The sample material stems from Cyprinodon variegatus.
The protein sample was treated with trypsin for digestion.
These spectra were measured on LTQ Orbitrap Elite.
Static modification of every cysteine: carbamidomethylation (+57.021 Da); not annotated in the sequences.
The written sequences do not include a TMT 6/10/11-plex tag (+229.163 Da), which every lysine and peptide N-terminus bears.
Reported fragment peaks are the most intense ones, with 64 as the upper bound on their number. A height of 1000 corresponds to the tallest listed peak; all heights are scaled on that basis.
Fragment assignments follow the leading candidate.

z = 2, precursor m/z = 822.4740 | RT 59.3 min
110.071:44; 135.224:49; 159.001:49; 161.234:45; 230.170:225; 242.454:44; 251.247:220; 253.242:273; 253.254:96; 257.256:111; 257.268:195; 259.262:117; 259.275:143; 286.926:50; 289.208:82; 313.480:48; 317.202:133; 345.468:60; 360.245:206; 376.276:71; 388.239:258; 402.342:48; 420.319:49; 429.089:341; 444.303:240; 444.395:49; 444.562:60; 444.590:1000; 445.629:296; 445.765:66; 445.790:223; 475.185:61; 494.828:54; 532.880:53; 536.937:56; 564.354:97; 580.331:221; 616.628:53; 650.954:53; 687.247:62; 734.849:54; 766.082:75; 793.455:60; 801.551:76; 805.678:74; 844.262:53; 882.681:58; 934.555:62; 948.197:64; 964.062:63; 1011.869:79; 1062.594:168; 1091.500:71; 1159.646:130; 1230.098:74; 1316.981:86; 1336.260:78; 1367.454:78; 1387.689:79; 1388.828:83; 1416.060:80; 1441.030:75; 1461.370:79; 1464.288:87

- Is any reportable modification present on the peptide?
  Negative.

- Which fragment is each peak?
    376.276 y1 +K
  564.354 y3 +ST
  793.455 y6 +ASA
  1062.594 y9 +PAT
  1159.646 y10 +P
  580.331 y10^2
  317.202 b1 +S
  388.239 b2 +A
  289.208 a1
  360.245 a2
  230.170 tag ion

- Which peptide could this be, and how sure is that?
  - SAPPPATASASTK - high

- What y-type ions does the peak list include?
  y1, y3, y6, y9 and y10.

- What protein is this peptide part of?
  Ribosome binding protein 1a (A0A3Q2ECP7), residues 236 to 248 (shared; other genes: 1).

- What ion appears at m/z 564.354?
  The annotation at m/z 564.354 is y3, which stands for the last 3 residues (STK), charge 1+.